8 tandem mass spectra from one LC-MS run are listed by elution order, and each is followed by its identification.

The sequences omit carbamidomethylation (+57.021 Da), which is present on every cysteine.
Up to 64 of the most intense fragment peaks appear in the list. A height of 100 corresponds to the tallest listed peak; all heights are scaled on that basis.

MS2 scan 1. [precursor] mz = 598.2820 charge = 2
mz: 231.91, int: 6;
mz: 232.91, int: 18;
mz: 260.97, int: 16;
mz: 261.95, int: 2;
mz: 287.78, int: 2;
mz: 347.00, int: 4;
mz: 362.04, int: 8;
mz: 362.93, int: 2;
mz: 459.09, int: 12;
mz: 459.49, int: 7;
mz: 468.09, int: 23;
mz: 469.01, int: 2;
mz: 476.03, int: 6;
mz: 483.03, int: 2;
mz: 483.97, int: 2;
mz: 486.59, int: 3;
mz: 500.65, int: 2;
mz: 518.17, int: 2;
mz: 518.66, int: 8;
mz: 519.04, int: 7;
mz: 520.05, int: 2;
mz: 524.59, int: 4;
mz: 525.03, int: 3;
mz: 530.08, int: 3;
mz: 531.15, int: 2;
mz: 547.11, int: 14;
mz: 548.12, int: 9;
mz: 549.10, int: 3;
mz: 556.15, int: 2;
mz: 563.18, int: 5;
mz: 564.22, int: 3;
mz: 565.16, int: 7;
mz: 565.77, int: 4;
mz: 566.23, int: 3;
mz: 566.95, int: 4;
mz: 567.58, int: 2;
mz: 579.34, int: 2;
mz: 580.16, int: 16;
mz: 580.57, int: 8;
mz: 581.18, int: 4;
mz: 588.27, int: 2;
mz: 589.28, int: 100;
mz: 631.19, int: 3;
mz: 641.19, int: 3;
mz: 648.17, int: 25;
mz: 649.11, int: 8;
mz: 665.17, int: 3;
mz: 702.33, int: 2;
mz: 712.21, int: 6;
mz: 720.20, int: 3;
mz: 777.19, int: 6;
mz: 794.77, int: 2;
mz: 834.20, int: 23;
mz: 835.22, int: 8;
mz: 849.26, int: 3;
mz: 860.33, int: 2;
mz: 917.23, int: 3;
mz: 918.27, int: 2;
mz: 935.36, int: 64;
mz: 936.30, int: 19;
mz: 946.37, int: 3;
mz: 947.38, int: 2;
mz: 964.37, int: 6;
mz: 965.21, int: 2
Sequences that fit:
1) FLTGETAEDGR [confident]
Neutral mass: 1194.549 Da
Annotated peaks: 231.91 (y2), 347.00 (y3), 476.03 (y4), 547.11 (y5), 648.17 (y6), 777.19 (y7), 834.20 (y8), 935.36 (y9), 468.09 (y9++), 524.59 (y10++), 260.97 (b2), 362.04 (b3), 720.20 (b7), 849.26 (b8), 964.37 (b9), 917.23 (y9-H2O), 232.91 (a2), 459.09 (y4-NH3 or y9-H2O++), 589.28 (p-H2O++), 362.93 (b3 isotope), 835.22 (y8 isotope), 936.30 (y9 isotope), 965.21 (b9 isotope)

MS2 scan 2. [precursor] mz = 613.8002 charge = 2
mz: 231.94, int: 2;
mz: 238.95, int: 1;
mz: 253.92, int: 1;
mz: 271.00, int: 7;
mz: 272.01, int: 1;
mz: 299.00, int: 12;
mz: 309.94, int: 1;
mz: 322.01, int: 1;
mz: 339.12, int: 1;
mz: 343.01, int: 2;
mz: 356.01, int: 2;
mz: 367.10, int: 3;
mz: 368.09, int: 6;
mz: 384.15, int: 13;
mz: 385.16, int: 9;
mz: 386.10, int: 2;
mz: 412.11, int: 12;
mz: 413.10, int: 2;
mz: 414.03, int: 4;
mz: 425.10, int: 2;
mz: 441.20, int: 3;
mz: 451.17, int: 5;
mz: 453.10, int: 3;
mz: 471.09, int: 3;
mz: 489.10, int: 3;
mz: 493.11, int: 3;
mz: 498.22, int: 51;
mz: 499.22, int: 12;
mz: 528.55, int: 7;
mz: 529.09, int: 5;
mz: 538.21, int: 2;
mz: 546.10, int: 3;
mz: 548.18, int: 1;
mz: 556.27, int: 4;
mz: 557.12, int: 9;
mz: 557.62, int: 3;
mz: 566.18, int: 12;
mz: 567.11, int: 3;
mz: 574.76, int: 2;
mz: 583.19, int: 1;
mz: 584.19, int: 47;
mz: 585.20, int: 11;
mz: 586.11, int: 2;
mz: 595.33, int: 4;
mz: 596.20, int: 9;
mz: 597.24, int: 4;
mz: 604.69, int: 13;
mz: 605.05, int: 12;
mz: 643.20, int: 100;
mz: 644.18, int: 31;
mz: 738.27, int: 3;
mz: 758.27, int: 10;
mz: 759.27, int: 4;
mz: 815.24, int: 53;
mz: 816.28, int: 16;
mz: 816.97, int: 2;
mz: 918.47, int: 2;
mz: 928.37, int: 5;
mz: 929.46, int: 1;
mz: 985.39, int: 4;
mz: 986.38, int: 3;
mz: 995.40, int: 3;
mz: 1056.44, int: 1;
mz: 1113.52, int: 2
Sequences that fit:
1) IGAGIGDPGPCGR [confident]
Neutral mass: 1225.586 Da
Annotated peaks: 231.94 (y2), 489.10 (y4), 546.10 (y5), 643.20 (y6), 758.27 (y7), 815.24 (y8), 928.37 (y9), 985.39 (y10), 493.11 (y10++), 557.12 (y12++), 299.00 (b4), 412.11 (b5), 584.19 (b7), 738.27 (b9), 995.40 (b11), 471.09 (y4-H2O), 529.09 (y5-NH3), 451.17 (b6-H2O), 566.18 (b7-H2O), 271.00 (a4), 384.15 (a5), 441.20 (a6), 556.27 (a7), 604.69 (p-H2O++), 413.10 (b5 isotope), 567.11 (b7-H2O isotope), 585.20 (b7 isotope), 644.18 (y6 isotope), 759.27 (y7 isotope), 816.28 (y8 isotope), 929.46 (y9 isotope), 986.38 (y10 isotope)

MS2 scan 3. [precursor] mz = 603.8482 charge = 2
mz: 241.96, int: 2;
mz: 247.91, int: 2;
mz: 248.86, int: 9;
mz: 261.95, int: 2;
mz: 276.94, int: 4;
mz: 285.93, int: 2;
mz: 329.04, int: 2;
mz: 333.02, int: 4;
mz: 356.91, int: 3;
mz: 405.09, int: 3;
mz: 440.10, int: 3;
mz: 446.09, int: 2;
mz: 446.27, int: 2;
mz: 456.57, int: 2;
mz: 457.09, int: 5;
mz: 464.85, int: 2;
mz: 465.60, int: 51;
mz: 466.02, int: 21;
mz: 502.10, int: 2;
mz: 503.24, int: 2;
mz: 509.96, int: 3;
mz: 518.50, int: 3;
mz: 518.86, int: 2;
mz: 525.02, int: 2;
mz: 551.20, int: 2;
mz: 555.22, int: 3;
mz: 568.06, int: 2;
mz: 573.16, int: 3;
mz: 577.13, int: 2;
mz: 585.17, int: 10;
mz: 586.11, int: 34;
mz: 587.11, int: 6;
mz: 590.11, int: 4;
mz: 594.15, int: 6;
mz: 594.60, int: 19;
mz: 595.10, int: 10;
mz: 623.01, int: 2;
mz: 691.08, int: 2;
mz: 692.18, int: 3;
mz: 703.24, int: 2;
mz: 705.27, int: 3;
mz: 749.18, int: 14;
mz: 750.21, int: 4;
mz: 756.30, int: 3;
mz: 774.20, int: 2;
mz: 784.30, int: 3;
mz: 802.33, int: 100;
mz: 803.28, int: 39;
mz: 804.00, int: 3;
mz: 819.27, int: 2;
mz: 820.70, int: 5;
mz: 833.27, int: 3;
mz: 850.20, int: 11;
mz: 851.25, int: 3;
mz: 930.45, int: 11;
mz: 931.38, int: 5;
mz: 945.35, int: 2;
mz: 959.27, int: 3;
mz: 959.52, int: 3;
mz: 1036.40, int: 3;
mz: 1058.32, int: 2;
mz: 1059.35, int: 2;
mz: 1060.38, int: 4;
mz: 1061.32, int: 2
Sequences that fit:
1) YLKPAMAALTK [confident]
Neutral mass: 1205.682 Da
Annotated peaks: 247.91 (y2), 705.27 (y7), 802.33 (y8), 930.45 (y9), 465.60 (y9++), 276.94 (b2), 405.09 (b3), 573.16 (b5), 959.52 (b9), 1060.38 (b10), 784.30 (y8-H2O), 555.22 (b5-H2O), 594.60 (p-H2O++), 803.28 (y8 isotope), 1061.32 (b10 isotope)

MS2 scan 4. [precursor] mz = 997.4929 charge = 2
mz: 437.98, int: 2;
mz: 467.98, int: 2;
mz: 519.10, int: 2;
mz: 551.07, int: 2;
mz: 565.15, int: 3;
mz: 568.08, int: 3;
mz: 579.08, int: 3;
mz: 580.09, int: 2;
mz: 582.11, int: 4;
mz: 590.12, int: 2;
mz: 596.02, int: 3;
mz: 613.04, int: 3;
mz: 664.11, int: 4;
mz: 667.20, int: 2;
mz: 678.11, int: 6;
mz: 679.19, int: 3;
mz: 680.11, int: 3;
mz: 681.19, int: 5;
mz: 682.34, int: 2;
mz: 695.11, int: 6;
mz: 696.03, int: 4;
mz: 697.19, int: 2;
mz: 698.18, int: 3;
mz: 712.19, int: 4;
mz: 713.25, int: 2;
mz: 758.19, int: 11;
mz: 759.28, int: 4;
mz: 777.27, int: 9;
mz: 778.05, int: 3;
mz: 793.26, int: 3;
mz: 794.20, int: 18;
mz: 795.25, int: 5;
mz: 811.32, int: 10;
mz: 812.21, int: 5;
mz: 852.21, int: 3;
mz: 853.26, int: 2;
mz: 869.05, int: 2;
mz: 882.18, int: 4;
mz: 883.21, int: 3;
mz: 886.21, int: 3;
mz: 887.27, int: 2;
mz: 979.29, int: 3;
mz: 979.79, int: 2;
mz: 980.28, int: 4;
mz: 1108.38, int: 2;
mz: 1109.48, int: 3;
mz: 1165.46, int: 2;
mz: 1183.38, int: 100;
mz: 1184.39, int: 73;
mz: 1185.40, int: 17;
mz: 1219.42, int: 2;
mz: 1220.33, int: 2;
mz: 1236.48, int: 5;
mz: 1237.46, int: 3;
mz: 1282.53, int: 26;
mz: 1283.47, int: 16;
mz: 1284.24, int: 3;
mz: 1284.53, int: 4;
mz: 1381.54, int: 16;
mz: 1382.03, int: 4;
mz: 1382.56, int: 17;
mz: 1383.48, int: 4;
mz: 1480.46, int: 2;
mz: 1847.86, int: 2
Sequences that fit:
1) INDNGVVVPAEQPAAGDAEK [confident]
Neutral mass: 1992.971 Da
Annotated peaks: 519.10 (y5), 590.12 (y6), 758.19 (y8), 886.21 (y9), 1183.38 (y12), 1282.53 (y13), 1381.54 (y14), 613.04 (b6), 712.19 (b7), 811.32 (b8), 979.29 (b10), 1108.38 (b11), 1236.48 (b12), 1165.46 (y12-H2O), 596.02 (b6-NH3), 695.11 (b7-NH3), 793.26 (b8-H2O), 794.20 (b8-NH3), 1219.42 (b12-NH3), 713.25 (b7 isotope), 759.28 (y8 isotope), 795.25 (b8-NH3 isotope), 812.21 (b8 isotope), 887.27 (y9 isotope), 1184.39 (y12 isotope), 1220.33 (b12-NH3 isotope), 1237.46 (b12 isotope), 1283.47 (y13 isotope)

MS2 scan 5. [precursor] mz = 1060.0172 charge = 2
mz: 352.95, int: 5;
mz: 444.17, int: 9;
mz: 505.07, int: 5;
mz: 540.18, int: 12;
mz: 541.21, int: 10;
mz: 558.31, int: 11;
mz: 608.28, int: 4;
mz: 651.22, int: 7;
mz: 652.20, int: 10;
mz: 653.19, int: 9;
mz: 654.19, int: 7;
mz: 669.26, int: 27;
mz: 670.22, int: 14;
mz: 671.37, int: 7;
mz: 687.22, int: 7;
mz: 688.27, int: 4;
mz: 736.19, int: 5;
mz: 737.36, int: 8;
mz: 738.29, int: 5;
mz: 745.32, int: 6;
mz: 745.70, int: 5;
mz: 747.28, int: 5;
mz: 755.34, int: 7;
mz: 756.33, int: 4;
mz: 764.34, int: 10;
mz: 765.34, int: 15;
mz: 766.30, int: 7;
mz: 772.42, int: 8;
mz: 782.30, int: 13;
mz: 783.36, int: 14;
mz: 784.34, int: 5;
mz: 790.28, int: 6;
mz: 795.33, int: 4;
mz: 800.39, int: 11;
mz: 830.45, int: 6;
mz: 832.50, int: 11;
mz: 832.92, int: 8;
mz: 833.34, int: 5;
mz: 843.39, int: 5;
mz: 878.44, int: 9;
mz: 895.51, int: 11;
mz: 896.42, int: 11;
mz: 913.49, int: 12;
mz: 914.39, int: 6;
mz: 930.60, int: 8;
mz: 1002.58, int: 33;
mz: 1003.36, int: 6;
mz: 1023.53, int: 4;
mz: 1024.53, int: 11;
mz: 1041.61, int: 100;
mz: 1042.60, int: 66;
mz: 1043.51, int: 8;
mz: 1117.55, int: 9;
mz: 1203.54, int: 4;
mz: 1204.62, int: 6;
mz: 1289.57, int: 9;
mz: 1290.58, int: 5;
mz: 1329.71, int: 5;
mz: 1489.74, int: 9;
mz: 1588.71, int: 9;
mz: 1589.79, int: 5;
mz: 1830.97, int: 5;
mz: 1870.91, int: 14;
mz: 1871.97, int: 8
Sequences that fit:
1) DNIAYGRPDATDAEVIEAAK [fairly confident]
Neutral mass: 2118.020 Da
Annotated peaks: 830.45 (y8), 1117.55 (y11), 1329.71 (y13), 790.28 (b7), 1002.58 (b9), 1289.57 (b12), 1489.74 (b14), 745.32 (b14++), 1588.71 (b15), 1830.97 (b17), 772.42 (b7-H2O), 1290.58 (b12 isotope), 1589.79 (b15 isotope)

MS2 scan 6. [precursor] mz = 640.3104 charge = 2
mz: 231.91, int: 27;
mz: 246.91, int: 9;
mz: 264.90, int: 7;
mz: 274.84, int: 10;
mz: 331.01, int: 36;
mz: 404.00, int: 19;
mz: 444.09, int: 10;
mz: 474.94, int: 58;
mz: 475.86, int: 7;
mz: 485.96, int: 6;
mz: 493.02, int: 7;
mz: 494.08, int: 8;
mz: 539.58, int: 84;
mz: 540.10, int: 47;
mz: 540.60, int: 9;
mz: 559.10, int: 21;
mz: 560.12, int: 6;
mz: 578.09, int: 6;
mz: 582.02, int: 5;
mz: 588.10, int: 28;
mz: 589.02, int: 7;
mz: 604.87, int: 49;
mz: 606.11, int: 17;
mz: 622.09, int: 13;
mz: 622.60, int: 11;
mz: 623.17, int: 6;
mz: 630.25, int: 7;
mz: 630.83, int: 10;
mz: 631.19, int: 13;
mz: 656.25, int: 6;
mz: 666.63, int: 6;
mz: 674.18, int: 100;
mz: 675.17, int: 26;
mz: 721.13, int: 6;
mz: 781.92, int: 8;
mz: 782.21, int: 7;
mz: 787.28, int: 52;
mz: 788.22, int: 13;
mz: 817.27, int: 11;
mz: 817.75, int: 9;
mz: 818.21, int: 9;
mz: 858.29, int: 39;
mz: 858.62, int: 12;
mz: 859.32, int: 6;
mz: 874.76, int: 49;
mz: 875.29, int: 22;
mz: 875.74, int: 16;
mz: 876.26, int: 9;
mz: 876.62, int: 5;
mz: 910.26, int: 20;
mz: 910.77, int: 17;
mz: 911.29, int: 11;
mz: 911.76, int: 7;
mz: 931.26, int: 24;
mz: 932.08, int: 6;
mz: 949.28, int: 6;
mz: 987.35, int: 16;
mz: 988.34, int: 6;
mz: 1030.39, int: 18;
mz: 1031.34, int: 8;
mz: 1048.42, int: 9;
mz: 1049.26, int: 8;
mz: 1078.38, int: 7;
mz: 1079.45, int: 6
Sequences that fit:
1) EYEALDDVIGR [fairly confident]
Neutral mass: 1278.606 Da
Annotated peaks: 231.91 (y2), 444.09 (y4), 559.10 (y5), 674.18 (y6), 787.28 (y7), 858.29 (y8), 987.35 (y9), 494.08 (y9++), 493.02 (b4), 721.13 (b6), 1048.42 (b9), 656.25 (y6-H2O), 404.00 (b3-H2O), 474.94 (b4-H2O), 588.10 (b5-H2O), 1030.39 (b9-H2O), 264.90 (a2), 578.09 (a5), 631.19 (p-H2O++), 475.86 (b4-H2O isotope), 560.12 (y5 isotope), 589.02 (b5-H2O isotope), 675.17 (y6 isotope), 788.22 (y7 isotope), 988.34 (y9 isotope), 1031.34 (b9-H2O isotope), 1049.26 (b9 isotope)

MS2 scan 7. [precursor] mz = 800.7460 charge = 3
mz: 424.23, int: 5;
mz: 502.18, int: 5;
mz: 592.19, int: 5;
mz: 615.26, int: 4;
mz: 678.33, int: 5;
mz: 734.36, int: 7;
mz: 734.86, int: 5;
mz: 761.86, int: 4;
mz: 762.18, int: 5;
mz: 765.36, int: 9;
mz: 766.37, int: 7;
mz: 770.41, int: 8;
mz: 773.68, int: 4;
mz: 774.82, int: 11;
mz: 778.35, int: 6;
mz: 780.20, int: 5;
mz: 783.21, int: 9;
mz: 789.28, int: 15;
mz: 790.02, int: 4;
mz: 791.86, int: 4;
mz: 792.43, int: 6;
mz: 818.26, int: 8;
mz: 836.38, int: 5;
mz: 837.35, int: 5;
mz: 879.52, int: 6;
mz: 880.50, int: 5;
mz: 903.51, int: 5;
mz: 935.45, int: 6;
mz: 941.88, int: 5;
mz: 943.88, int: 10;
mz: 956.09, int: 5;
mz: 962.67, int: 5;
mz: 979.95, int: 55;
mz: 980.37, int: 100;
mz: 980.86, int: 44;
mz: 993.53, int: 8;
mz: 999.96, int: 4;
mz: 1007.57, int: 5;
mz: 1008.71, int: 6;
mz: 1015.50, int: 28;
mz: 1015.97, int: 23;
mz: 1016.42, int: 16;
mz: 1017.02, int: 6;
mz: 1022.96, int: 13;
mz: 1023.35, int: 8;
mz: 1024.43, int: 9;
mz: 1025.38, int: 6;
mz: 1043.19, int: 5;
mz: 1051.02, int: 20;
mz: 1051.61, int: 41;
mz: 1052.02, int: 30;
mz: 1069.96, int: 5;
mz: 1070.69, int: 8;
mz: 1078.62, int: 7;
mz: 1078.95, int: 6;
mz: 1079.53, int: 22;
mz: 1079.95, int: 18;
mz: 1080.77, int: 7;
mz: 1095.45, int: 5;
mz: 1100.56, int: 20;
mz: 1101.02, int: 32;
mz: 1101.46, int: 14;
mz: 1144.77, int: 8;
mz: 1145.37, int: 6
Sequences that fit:
1) LSVAAPVELEHMVGMASTGYLPK [confident]
Neutral mass: 2399.216 Da
Annotated peaks: 678.33 (y6), 765.36 (y7), 836.38 (y8), 1024.43 (y10), 980.37 (y18++), 1015.50 (y19++), 1051.02 (y20++), 1101.02 (y21++), 783.21 (b15++), 1022.96 (b20++), 1079.53 (b21++), 424.23 (b5-H2O), 1025.38 (y10 isotope)

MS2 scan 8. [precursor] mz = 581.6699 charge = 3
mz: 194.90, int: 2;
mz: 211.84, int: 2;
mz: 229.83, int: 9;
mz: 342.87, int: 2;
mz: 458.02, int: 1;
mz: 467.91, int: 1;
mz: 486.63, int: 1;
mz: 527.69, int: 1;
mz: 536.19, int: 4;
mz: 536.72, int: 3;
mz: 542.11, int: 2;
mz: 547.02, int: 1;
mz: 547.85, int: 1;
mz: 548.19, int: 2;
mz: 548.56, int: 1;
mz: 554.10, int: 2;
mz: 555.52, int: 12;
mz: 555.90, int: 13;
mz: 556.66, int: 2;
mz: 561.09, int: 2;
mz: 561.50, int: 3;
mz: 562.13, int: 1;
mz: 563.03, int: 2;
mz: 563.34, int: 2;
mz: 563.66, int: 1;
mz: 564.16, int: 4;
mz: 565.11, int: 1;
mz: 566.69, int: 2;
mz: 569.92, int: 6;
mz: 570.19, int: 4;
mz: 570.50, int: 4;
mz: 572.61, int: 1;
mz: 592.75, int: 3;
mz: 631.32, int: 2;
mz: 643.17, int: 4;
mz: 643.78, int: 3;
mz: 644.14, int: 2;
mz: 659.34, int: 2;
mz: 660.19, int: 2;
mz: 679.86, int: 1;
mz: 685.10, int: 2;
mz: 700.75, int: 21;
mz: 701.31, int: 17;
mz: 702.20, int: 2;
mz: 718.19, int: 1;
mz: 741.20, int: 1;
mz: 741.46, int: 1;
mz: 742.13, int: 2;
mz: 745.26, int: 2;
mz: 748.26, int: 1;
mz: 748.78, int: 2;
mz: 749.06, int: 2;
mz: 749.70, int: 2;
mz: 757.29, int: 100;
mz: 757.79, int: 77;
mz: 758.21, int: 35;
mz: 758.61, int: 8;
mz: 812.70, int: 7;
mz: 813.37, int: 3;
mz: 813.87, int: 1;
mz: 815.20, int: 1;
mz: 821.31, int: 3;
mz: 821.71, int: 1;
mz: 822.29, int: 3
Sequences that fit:
1) TQIDTIVSILGDALKR [confident]
Neutral mass: 1741.988 Da
Annotated peaks: 536.19 (y10++), 592.75 (y11++), 700.75 (y13++), 757.29 (y14++), 548.19 (y15+++), 229.83 (b4++ or b2)

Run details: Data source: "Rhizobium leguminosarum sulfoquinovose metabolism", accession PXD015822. The sample was obtained from Rhizobium cf. leguminosarum. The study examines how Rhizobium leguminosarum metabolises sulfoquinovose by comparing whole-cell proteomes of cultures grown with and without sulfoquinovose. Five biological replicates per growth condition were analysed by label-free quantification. Conditions of this sample: material: whole cell lysate; treatment: sulfoquinovose. Enzyme used for proteolysis: trypsin. Instrument = LTQ Orbitrap Elite; fragmentation = CID. Low-resolution MS/MS; allow 0.5 m/z on fragment masses.